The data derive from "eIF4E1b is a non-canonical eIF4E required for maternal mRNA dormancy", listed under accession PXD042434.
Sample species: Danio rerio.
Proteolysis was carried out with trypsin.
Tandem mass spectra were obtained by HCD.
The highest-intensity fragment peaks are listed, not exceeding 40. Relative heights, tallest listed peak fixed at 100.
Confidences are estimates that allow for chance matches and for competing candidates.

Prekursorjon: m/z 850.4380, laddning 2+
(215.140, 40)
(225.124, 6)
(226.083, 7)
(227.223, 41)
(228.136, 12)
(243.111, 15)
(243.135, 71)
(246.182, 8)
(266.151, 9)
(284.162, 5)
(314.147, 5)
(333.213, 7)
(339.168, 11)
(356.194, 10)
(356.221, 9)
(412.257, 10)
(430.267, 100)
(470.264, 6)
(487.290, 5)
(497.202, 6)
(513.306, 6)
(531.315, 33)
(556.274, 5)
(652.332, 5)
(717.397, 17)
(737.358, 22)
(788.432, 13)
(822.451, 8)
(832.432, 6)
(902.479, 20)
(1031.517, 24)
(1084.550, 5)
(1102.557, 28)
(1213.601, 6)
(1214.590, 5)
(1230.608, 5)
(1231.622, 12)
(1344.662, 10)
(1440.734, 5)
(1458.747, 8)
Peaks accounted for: [(246.182, "y2 +VK"), (333.213, "y3 +S"), (430.267, "y4 +P"), (531.315, "y5 +T"), (717.397, "y6 +W"), (788.432, "y7 +A"), (902.479, "y8 +N"), (1031.517, "y9 +E"), (1102.557, "y10 +A"), (1230.608, "y11 +Q"), (1344.662, "y12 +N"), (243.135, "b2 +IE"), (356.221, "b3 +L"), (470.264, "b4 +N"), (412.257, "y4-H2O"), (513.306, "y5-H2O"), (1084.550, "y10-H2O"), (1213.601, "y11-NH3"), (1440.734, "y13-NH3"), (225.124, "b2-H2O"), (652.332, "b6-NH3"), (215.140, "a2"), (228.136, "internal LN"), (243.111, "internal NQ"), (266.151, "internal PSV-H2O"), (284.162, "internal PSV"), (314.147, "internal NQA"), (356.194, "internal LNQ")]
Likeliest peptide: IELNQAENAWTPSVK (99%)
Theoretical neutral mass: 1698.8577 Da | Error: +2.2 ppm | Explained intensity: 78% | Bonds covered: 12 of 14 | From protein: Eukaryotic translation initiation factor 4 gamma 1a isoform X1 (eif4g1a, A0A8M3B020) | Taxon: Danio rerio | Precursor neutral mass: 1698.861 Da | Specificity: one end was not made by the enzyme